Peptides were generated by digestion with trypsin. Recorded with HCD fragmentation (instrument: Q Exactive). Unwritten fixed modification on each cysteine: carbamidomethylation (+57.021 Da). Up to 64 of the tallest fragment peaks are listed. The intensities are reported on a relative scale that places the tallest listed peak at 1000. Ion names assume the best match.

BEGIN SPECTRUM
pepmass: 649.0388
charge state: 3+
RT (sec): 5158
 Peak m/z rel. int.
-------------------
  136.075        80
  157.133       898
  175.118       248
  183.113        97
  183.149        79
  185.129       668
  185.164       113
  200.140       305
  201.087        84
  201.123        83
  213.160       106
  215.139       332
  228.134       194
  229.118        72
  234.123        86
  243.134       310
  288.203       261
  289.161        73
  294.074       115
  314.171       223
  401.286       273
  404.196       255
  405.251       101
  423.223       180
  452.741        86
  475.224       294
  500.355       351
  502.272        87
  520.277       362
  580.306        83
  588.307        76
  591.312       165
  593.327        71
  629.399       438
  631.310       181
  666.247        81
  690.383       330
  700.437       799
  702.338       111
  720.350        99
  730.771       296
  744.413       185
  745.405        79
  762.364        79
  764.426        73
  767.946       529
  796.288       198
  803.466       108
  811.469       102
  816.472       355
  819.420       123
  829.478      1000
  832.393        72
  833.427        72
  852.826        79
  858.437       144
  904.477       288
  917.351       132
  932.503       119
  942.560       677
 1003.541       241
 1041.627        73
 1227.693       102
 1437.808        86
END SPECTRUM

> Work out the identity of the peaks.
175.118  y1 +R
288.203  y2 +L
401.286  y3 +L
500.355  y4 +V
629.399  y5 +E
700.437  y6 +A
829.478  y7 +E
942.560  y8 +I
1041.627  y9 +V
1227.693  y11 +DA
767.946  y14 2+ +PPL
816.472  y15 2+ +P
185.129  b2 +AI
314.171  b3 +E
904.477  b9
1003.541  b10 +V
811.469  y7-H2O
157.133  a2
185.164  int VI-CO
201.087  int EA
201.123  int LD-CO
213.160  int VI
215.139  int IE-CO
229.118  int LD
243.134  int IE
405.251  int PPPL
423.223  int PPLD
520.277  int PPPLD
591.312  int PPPLDA
593.327  int PPLDAV

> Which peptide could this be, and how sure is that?
1. AIEPPPLDAVIEAEVLLR: 0.99